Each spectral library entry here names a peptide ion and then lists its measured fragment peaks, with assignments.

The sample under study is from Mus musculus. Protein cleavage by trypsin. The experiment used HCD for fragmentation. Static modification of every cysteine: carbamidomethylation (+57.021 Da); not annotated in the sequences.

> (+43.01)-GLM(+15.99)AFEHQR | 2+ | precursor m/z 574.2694
110.072	7.5 "immonium H"
120.081	7.6 "immonium F"
127.087	9.4
129.103	11.2
136.076	2.6
143.118	19.8
155.081	5.3
171.113	11.2
175.119	22.6 "y1+"
180.102	9.2
186.124	11.4 "a2+"
191.085	8.5 "int. M(+15.99)A-CO"
204.134	6.2
214.119	55.2 "b2+"
219.079	8.6 "int. M(+15.99)A"
225.711	4.5
252.135	2.3
254.150	6.6
261.127	6.4 "int. LM(+15.99)"
269.161	4.3
286.151	2.7 "y2-NH3+"
297.156	7.4 "b3-CH4SO+"
303.177	19.0 "y2+"
315.166	2.8
318.148	13.1
332.193	4.0
337.186	4.5
344.127	10.5
358.677	9.3 "y5++"
361.154	25.9 "b3+"
368.194	2.2 "b4-CH4SO+"
389.185	2.5
394.197	6.7 "y6++"
423.209	4.2 "y3-NH3+"
427.202	5.5
432.191	10.2 "b4+"
435.715	15.9 "y7-CH4SO++"
440.237	41.9 "y3+"
467.714	16.4 "y7++"
492.256	2.7 "y8-CH4SO++"
495.257	9.1
520.768	14.7
524.256	2.6 "y8++"
533.759	5.4
542.273	8.6 "parent-CH4SO++"
551.268	4.7 "y4-H2O+"
552.767	7.8
569.279	41.2 "y4+"
594.323	2.5
595.327	4.4
613.276	2.1
699.322	6.4 "y5-NH3+"
707.409	2.2
708.413	7.3
716.347	70.6 "y5+"
769.372	2.4 "y6-H2O+"
770.358	7.2 "y6-NH3+"
787.385	100.0 "y6+"
797.372	4.4
853.398	2.8
870.422	41.8 "y7-CH4SO+"
878.518	5.0
934.420	13.8 "y7+"
992.557	5.1
How sure: 90%

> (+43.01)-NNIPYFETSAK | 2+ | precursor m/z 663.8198
115.051	13.6
120.081	4.0 "immonium F"
129.103	3.9 "y1-H2O+"
130.061	3.7 "a1+"
136.076	4.9 "immonium Y"
147.113	4.0 "y1+"
157.072	2.7
158.056	36.0 "b1+"
159.092	2.3
175.119	2.8
183.113	2.6
184.072	3.9
200.140	7.7 "y2-H2O+"
211.145	2.5 "int. IP"
212.067	14.3
218.150	3.4 "y2+"
225.522	2.7
228.134	4.1 "int. NI"
229.093	19.5
233.128	11.5 "int. PY-CO"
244.104	4.1 "a2+"
254.088	3.4 "b2-H2O+"
255.072	28.4 "b2-NH3+"
261.123	12.7 "int. PY"
272.099	100.0 "b2+"
277.119	4.5 "int. FE"
280.129	3.8
297.156	2.9
299.172	5.4
305.182	7.0 "y3+"
322.188	4.3
323.135	10.0
328.161	2.4
340.162	8.3
357.189	9.1 "a3+"
370.208	2.7
378.166	2.6 "int. FET"
385.184	5.1 "b3+"
396.224	2.7
406.229	15.5 "y4+"
408.192	9.5 "int. PYF"
424.219	2.7
441.246	3.6
471.732	2.3 "y8++"
509.239	3.0
535.272	9.3 "y5+"
537.235	11.2 "int. PYFE"
620.272	3.5
628.309	2.7
638.283	5.8 "int. PYFET"
645.336	34.7
682.340	16.3 "y6+"
707.304	5.2
725.314	3.9 "int. PYFETS"
773.394	9.0
778.338	4.8
796.352	2.5
814.363	2.3
845.404	8.7 "y7+"
886.477	10.1
924.449	7.4 "y8-H2O+"
942.457	96.1 "y8+"
957.515	7.5
1071.556	6.2
How sure: 85%